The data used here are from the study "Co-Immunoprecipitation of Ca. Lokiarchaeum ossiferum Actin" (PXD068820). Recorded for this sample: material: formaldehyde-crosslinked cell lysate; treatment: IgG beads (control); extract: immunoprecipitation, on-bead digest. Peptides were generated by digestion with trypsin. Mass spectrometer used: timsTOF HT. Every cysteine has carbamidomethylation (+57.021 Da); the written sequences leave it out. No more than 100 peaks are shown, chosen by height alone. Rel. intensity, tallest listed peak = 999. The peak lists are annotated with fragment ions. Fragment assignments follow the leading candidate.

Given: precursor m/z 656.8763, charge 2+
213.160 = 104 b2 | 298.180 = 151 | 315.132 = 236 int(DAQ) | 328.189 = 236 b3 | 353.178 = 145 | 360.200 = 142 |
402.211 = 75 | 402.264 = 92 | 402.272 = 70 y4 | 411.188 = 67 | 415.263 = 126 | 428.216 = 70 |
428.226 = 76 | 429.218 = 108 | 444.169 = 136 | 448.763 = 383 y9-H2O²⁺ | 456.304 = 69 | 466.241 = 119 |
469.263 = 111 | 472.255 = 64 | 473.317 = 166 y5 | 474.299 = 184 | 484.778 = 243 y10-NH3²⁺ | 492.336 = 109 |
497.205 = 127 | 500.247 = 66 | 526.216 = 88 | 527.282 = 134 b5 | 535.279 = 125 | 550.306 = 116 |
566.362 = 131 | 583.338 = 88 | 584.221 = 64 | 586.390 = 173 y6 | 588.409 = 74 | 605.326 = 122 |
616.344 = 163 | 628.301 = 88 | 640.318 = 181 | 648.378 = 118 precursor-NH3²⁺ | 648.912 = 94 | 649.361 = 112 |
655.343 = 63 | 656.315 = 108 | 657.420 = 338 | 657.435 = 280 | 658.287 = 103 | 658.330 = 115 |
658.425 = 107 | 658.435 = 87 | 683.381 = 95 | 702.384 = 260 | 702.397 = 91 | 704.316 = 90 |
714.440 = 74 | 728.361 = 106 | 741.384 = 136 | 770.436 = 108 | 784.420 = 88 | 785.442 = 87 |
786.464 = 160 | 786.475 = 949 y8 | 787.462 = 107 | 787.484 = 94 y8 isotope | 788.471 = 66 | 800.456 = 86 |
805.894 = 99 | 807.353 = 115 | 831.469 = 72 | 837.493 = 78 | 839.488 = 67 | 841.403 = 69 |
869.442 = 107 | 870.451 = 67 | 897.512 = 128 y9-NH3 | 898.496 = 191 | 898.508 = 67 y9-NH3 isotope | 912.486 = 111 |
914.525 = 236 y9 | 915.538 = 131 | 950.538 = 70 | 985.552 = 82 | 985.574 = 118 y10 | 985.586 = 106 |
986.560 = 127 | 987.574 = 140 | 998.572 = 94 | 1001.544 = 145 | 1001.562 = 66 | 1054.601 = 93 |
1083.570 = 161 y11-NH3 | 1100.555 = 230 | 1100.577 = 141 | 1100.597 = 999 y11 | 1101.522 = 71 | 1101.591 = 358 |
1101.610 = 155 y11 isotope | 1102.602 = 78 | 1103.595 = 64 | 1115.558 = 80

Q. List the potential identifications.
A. LVDAQEAIAAALK (confidence 99%)

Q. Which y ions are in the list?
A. y4, y5, y6, y8, y9, y10 and y11.

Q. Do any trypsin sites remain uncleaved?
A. Count: 0.

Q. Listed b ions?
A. b2, b3 and b5.

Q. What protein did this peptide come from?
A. Translation initiation factor 6 (eif6, A0ABY6HMY7), residues 121 to 133.